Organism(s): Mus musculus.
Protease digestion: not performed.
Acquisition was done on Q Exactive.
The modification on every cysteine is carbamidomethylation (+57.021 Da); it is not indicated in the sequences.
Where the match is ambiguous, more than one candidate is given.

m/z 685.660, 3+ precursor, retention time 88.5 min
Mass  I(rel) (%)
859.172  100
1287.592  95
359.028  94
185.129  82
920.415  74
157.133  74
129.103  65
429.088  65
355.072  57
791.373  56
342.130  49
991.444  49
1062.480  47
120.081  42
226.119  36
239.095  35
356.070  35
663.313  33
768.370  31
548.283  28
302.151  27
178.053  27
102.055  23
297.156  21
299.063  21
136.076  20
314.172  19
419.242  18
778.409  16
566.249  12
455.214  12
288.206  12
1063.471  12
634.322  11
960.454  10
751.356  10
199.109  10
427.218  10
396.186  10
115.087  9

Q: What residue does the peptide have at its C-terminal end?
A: Leucine or isoleucine, symbol L/I.

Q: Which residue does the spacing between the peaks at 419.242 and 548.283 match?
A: Observed difference: 129.041. Matching residue: glutamate (E). Residue mass: 129.043.

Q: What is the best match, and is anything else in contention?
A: ALEPEDLPQAAEQDEMRL 99%

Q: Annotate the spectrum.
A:
m/z 288.206: y2
m/z 419.242: y3
m/z 548.283: y4
m/z 663.313: y5
m/z 791.373: y6
m/z 396.186: y6++
m/z 920.415: y7
m/z 991.444: y8
m/z 1062.480: y9
m/z 1287.592: y11
m/z 185.129: b2
m/z 314.172: b3
m/z 768.370: b7
m/z 157.133: a2
m/z 226.119: internal-PQ
m/z 297.156: internal-PQA
m/z 342.130: internal-PED
m/z 455.214: internal-PEDL
m/z 102.055: Imm-E

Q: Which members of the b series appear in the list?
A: b2, b3 and b7.

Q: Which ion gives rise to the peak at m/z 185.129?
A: m/z 185.129 is due to b2, that is, the first 2 residues (AL), charge 1+.